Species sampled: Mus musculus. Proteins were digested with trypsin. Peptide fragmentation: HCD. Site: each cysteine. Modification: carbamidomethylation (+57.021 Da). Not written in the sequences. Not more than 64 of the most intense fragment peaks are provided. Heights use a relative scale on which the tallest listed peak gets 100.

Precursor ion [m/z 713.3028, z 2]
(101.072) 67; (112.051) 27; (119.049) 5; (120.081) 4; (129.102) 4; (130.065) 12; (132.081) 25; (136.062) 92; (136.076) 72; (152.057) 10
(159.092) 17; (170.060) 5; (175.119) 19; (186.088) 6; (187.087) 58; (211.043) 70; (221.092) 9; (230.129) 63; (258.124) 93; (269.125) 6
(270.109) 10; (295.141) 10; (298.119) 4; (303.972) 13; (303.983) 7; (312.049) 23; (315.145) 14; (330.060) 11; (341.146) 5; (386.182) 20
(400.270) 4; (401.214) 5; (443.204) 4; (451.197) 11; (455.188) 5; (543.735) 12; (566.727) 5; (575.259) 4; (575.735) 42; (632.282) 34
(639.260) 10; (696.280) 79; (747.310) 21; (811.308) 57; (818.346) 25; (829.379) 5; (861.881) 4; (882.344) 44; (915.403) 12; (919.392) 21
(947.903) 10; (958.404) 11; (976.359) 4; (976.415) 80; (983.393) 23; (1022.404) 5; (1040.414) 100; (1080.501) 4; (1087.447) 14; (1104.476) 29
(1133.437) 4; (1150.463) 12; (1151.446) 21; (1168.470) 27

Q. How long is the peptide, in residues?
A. It has 13 residues.

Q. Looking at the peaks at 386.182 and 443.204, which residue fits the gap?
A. The residue mass of glycine (G) is 57.021, which matches the gap of 57.022.

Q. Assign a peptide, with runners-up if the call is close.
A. AWQGTADGGMM(ox)ER
How sure: 0.95
Runners-up: nothing close

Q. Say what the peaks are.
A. y10 1040.414, b2 258.124, y10-CH4SO 976.415, y6 696.280, immonium Q 101.072, a2 230.129, y7 811.308, y8 882.344, y11-H2O++ 575.735, y6-CH4SO 632.282, y11-CH4SO 1104.476, y11 1168.470, y8-CH4SO 818.346, y9 983.393, y11-NH3 1151.446, y7-CH4SO 747.310, y9-CH4SO 919.392, b3 386.182, y1 175.119, immonium W 159.092, internal-WQ 315.145, y11-H2O 1150.463, y3 451.197, y5 639.260, internal-QG 186.088, y10-H2O 1022.404, y5-CH4SO 575.259, b4 443.204